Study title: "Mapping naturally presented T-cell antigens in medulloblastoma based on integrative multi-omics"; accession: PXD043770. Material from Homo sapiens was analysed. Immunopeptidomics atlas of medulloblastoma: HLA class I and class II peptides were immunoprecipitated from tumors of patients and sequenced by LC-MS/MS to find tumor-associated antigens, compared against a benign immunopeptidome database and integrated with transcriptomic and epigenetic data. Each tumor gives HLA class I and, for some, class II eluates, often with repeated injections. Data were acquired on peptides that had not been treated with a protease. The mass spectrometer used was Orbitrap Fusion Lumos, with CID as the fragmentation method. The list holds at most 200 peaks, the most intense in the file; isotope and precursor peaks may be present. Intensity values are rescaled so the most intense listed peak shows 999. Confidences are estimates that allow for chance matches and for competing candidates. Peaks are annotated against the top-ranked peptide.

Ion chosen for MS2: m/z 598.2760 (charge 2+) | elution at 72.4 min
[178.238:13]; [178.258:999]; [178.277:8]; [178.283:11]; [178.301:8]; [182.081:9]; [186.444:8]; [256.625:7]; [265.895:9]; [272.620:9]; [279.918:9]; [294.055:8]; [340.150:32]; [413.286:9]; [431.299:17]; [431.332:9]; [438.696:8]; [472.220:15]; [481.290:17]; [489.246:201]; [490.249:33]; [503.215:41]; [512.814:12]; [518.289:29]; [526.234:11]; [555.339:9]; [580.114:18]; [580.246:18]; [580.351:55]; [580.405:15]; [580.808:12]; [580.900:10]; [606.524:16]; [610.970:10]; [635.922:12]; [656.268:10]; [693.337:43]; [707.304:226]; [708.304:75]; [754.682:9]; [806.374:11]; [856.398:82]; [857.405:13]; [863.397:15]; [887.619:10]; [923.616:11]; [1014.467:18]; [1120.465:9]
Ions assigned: 182.081 y1, 340.150 y3, 503.215 y4, 707.304 y6, 806.374 y7, 863.397 y8, 489.246 b5, 693.337 b7, 856.398 b8, 1014.467 b10, 472.220 b5-NH3, 490.249 b5 isotope, 708.304 y6 isotope, 857.405 b8 isotope
Call: GQFGVGFYSAY
Estimated confidence: very strong
Other contenders: none
Modifications: none
Precursor error: +2.4 ppm
Intensity explained: 36%
Bonds covered: 6 of 10
Observed mass: 1194.537 Da